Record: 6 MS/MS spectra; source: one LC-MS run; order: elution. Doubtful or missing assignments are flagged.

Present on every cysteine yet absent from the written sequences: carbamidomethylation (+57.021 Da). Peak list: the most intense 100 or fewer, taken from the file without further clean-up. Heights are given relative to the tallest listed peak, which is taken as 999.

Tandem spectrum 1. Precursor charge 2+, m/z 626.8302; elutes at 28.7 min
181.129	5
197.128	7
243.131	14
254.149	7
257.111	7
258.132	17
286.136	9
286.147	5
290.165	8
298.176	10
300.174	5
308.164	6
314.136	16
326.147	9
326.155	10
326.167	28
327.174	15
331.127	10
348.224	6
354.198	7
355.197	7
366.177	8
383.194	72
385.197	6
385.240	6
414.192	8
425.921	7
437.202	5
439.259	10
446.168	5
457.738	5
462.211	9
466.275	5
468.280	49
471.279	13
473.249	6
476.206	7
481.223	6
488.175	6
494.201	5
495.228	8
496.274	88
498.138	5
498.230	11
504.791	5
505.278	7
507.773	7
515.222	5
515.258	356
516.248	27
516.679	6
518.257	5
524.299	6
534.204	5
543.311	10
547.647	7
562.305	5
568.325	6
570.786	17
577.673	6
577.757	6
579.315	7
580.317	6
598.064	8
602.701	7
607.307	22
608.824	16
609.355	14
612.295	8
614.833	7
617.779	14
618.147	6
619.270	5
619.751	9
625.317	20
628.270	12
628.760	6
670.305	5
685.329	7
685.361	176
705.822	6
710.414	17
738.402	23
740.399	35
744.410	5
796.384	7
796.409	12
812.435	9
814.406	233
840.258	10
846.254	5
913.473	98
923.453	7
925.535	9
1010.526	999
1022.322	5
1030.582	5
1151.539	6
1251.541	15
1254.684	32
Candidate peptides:
* IEPVEGIPEGGR | 90%
Modifications: none
Intensity explained: 72%
Cleavages seen: 5 of 11
Protein's organism: Caulobacter vibrioides
Order taken from the database: I1-E2, G6-I7, P8-R12
Assignments: 1010.526 [y10], 515.258 [y5], 814.406 [y8], 685.361 [y7], 913.473 [y9], 496.274 [internal PVEGI], 383.194 [internal PVEG], 738.402 [b7], 607.307 [b6-H2O], 243.131 [b2], 498.230 [y5-NH3], 439.259 [b4], 197.128 [internal PV]

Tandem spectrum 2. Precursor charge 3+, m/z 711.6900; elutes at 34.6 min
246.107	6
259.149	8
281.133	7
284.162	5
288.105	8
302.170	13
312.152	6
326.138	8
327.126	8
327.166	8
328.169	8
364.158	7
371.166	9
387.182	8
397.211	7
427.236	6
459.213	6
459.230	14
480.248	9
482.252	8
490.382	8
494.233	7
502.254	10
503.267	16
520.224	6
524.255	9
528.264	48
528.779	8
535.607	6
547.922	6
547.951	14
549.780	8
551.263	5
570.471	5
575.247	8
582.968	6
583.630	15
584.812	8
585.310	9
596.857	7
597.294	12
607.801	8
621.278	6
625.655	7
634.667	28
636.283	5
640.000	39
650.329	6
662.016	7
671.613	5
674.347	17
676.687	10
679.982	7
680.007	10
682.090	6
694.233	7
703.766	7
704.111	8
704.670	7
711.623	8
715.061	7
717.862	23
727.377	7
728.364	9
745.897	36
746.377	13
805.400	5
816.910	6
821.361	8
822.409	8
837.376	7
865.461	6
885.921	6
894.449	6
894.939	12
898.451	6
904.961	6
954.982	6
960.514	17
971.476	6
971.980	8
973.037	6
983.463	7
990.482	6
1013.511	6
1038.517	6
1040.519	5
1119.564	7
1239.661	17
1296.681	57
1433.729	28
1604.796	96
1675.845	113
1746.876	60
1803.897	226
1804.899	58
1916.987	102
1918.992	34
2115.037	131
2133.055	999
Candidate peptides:
* TDLGAQETCRTIVEAEALR | 60%
Assignments: 2133.055 [precursor], 1803.897 [y16], 1675.845 [y14], 1916.987 [y17], 1746.876 [y15], 1804.899 [y16 13C], 302.170 [a3], 971.980 [b18-NH3²⁺ 13C], 387.182 [b4], 971.476 [b18-NH3²⁺], 312.152 [b3-H2O]

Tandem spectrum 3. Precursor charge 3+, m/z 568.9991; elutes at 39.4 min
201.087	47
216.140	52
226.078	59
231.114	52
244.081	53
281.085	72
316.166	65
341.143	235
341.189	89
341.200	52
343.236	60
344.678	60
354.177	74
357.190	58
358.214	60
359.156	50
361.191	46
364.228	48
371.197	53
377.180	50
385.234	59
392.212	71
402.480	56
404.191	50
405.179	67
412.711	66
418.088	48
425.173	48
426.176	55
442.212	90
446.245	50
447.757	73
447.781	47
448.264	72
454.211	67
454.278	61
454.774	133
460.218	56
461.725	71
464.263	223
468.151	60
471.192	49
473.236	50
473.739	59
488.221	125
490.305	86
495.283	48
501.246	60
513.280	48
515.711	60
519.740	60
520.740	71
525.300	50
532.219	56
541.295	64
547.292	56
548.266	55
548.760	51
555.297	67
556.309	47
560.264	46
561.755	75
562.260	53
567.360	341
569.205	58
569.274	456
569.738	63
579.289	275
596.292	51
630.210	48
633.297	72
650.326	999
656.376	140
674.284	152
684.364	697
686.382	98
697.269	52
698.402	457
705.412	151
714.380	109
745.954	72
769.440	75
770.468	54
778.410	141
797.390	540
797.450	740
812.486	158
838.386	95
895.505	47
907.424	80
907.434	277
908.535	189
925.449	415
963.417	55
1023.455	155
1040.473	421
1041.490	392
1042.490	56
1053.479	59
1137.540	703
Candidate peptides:
* LADRVEIPIMLIHGK | 99%
Modifications: none
Intensity explained: 24%
Cleavages seen: 7 of 14
Protein's organism: Caulobacter vibrioides
Order taken from the database: L1-E6, H13-K15
Assignments: 797.450 [b7], 684.364 [b6], 698.402 [y6], 567.360 [y5], 908.535 [y8], 705.412 [internal PIMLIH], 656.376 [a6], 454.774 [y8²⁺], 341.189 [y3], 447.757 [b8²⁺], 454.278 [y4], 358.214 [internal IML], 495.283 [b9-H2O²⁺]

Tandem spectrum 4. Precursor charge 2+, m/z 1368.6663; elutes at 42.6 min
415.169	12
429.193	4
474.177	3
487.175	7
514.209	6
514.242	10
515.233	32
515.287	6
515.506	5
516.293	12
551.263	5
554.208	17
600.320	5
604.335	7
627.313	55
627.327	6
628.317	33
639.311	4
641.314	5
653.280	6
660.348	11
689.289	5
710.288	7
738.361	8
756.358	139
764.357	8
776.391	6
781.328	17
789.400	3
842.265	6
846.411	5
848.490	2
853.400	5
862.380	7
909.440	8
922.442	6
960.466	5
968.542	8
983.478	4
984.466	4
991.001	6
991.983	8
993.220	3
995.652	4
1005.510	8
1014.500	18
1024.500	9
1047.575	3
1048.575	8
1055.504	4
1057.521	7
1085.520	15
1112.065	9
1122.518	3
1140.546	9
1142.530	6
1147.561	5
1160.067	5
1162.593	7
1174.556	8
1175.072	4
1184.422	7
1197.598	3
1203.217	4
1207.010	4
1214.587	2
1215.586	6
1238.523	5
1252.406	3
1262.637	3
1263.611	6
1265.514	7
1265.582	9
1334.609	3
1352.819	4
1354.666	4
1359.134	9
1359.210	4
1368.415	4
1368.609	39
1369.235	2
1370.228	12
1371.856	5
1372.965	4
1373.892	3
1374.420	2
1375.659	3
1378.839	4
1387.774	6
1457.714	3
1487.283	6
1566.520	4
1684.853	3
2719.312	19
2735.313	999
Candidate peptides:
* DPMAVIEPEASPLTAEAPAGEGSPMLR | 90%
Modifications: none
Intensity explained: 16%
Cleavages seen: 9 of 26
Protein's organism: Caulobacter vibrioides
Order taken from the database: D1-A4, V5-I6, E9-A15, E16-A17, P18-A19, G20-E21, G22-S23, P24-R27
Assignments: 756.358 [b7], 627.313 [b6], 628.317 [b6 13C], 1014.500 [y10], 415.169 [b4], 516.293 [y4], 660.348 [y6], 846.411 [y8], 853.400 [b8], 1055.504 [y21²⁺], 1122.518 [b11-H2O], 1214.587 [y12]

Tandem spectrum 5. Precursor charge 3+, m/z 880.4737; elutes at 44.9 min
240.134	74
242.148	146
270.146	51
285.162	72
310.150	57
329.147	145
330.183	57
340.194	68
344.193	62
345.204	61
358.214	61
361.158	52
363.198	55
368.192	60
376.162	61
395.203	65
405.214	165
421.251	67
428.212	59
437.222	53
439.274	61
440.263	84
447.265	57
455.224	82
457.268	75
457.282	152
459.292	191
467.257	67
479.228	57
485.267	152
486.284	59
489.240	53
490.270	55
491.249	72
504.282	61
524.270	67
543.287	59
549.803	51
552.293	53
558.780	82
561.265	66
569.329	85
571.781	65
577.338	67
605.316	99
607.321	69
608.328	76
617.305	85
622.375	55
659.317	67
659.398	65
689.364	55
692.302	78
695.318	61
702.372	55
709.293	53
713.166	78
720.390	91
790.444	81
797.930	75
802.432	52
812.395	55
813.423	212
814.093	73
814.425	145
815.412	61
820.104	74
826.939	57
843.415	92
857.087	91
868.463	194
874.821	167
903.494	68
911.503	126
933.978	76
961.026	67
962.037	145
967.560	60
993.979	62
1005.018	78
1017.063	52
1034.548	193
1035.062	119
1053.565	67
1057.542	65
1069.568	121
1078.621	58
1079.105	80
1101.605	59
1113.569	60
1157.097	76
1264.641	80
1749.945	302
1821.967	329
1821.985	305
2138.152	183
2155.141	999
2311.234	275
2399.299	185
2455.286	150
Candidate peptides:
* LAGSGVSFVAVGSGHLVGAESVQAQLAK | 90%
Modifications: none
Intensity explained: 34%
Cleavages seen: 11 of 27
Protein's organism: Caulobacter vibrioides
Order taken from the database: L1-A2, G5-V6, A10-G12, S13-L16, G18-A24, Q25-K28
Assignments: 2155.141 [y22], 1821.985 [y19], 2311.234 [y24], 1034.548 [y21²⁺], 459.292 [y4], 2138.152 [y22-NH3], 405.214 [internal SFVA], 485.267 [b6], 2455.286 [y26], 242.148 [b3], 911.503 [y19²⁺], 1069.568 [y22-NH3²⁺], 720.390 [b16²⁺], 797.930 [y16²⁺], 467.257 [b6-H2O], 961.026 [y20²⁺], 395.203 [internal SGHL], 368.192 [b5-H2O], 1101.605 [y11]

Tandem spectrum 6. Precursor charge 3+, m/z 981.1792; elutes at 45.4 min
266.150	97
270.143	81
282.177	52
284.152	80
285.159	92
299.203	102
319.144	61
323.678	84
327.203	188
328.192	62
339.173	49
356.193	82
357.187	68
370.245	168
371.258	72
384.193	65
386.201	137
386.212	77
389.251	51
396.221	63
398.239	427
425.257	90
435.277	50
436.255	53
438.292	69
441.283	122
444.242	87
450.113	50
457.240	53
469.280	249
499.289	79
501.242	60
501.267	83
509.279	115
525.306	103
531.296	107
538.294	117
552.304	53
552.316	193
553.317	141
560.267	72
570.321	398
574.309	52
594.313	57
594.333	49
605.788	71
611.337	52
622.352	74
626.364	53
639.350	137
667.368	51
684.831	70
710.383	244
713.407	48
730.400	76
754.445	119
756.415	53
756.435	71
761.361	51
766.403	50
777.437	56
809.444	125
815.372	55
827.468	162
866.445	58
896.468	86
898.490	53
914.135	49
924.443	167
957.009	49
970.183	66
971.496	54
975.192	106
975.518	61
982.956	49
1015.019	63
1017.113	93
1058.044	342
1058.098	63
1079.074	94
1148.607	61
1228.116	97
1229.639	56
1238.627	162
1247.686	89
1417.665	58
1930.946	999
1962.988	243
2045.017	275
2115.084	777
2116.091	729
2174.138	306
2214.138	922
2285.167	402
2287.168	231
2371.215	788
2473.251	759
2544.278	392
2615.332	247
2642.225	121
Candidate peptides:
* ALAAAATSAVALPLAVTEPSLFDDDERAR | 90%
Modifications: none
Intensity explained: 58%
Cleavages seen: 11 of 28
Protein's organism: Caulobacter vibrioides
Order taken from the database: A1-A4, P13-D23, E26-R29
Assignments: 1930.946 [y17], 2214.138 [y20], 2115.084 [y19], 2473.251 [y23], 2116.091 [y19 13C], 398.239 [b5], 2285.167 [y21], 570.321 [b7], 2544.278 [y24], 1058.044 [y19²⁺], 469.280 [b6], 2615.332 [y25], 710.383 [b9-H2O], 552.316 [b7-H2O], 327.203 [b4], 370.245 [a5], 827.468 [b10], 553.317 [b7-H2O 13C], 639.350 [b8-H2O], 809.444 [b10-H2O], 441.283 [a6], 531.296 [y4], 975.192 [precursor-H2O³⁺], 266.150 [y4²⁺], 1228.116 [y23-H2O²⁺], 560.267 [y9-NH3²⁺], 357.187 [internal ERA], 975.518 [precursor-H2O³⁺ 13C], 898.490 [b11], 611.337 [internal PLAVTE], 761.361 [y6]

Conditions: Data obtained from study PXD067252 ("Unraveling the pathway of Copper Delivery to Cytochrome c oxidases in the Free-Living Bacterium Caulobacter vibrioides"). Sample source (organism): Caulobacter vibrioides NA1000. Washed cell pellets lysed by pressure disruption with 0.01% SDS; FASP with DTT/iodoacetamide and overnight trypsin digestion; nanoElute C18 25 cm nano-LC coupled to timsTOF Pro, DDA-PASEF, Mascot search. Conditions of this sample: strain: NA1000; material: whole cells. Protein cleavage by trypsin. These spectra were measured on timsTOF Pro.